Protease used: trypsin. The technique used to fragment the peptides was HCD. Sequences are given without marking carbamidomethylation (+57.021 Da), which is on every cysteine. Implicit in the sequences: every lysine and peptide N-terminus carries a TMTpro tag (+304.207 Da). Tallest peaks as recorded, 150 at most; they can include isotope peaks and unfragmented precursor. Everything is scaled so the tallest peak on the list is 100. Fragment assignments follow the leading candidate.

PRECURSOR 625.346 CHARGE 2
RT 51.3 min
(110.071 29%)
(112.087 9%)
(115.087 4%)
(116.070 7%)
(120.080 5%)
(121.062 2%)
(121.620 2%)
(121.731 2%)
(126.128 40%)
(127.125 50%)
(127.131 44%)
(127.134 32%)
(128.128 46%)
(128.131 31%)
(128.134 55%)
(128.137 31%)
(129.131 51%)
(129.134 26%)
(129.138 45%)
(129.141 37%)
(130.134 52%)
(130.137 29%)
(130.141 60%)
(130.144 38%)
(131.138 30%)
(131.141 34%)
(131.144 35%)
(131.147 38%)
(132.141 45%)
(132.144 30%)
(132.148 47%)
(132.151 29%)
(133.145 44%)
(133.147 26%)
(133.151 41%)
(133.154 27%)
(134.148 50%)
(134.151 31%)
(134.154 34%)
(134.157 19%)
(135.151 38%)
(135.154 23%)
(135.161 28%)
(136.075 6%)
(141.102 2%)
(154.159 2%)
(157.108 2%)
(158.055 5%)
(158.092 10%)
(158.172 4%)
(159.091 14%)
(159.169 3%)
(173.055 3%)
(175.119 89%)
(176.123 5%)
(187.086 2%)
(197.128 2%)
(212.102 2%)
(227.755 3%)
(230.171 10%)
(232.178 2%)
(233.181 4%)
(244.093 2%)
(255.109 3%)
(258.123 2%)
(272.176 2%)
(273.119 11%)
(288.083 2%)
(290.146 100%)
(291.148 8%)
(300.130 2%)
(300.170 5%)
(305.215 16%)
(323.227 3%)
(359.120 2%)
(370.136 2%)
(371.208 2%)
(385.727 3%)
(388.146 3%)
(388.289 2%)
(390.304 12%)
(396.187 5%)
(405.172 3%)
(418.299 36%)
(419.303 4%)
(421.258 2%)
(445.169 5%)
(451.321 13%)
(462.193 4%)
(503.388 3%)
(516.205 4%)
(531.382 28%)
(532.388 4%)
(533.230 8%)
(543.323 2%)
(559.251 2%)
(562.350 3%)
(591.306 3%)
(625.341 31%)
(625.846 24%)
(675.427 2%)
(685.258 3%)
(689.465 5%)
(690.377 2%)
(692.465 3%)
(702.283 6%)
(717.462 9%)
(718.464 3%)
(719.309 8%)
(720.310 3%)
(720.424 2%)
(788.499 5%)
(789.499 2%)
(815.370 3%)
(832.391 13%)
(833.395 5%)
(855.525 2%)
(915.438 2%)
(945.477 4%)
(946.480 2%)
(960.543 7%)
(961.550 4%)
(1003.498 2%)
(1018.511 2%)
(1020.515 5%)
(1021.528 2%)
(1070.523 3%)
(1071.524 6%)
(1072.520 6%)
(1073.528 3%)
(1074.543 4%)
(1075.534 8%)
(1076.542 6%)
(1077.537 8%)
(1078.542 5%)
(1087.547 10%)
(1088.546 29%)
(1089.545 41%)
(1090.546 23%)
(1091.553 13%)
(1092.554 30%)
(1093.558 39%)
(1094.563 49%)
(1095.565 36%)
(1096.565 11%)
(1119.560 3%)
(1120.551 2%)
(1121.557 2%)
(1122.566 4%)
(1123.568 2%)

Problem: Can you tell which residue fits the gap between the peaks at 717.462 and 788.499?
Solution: The two peaks differ by 71.037; this matches alanine (A), residue mass 71.037.

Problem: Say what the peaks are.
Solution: 290.146 (y2), 175.119 (y1), 130.141 (reporter ion), 128.134 (reporter ion), 130.134 (reporter ion), 129.131 (reporter ion), 127.125 (reporter ion), 134.148 (reporter ion), 132.148 (reporter ion), 128.128 (reporter ion), 129.138 (reporter ion), 132.141 (reporter ion), 127.131 (reporter ion), 133.145 (reporter ion), 133.151 (reporter ion), 126.128 (reporter ion), 131.147 (reporter ion), 135.151 (reporter ion), 130.144 (reporter ion), 129.141 (reporter ion), 418.299 (b1), 131.144 (reporter ion), 134.154 (reporter ion), 131.141 (reporter ion), 127.134 (reporter ion), 128.131 (reporter ion), 625.341 (precursor²⁺), 128.137 (reporter ion), 134.151 (reporter ion), 131.138 (reporter ion), 132.144 (reporter ion), 132.151 (reporter ion), 130.137 (reporter ion), 531.382 (b2), 135.161 (reporter ion), 133.154 (reporter ion), 129.134 (reporter ion), 133.147 (reporter ion), 625.846 (precursor²⁺+i), 135.154 (reporter ion), 134.157 (reporter ion), 305.215 (whole tag), 159.091 (imm(W)), 832.391 (y7), 390.304 (a1), 273.119 (y2-NH3), 158.092 (y1-NH3), 112.087 (imm(R-NH3)), 717.462 (b3), 719.309 (y6), 533.230 (y5), 291.148 (y2+i), 960.543 (b6), 702.283 (y6-NH3), 300.170 (internal LW), 788.499 (b4), 176.123 (y1+i), 689.465 (a3), 833.395 (y7+i), 445.169 (y4-NH3), 462.193 (y4), 516.205 (y5-NH3), 532.388 (b2+i), 419.303 (b1+i), 961.550 (b6+i), 388.146 (y3-NH3), 718.464 (b3+i), 405.172 (y3), 173.055 (internal GD), 503.388 (a2), 815.370 (y7-NH3), 720.310 (y6+i), 789.499 (b4+i), 272.176 (internal LW-CO), 359.120 (internal AGDD), 288.083 (internal GDD), 258.123 (internal WA), 157.108 (y1-H2O), 244.093 (internal AGD), 371.208 (internal LWA)

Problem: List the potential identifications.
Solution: LLWAGDDR, probability 99%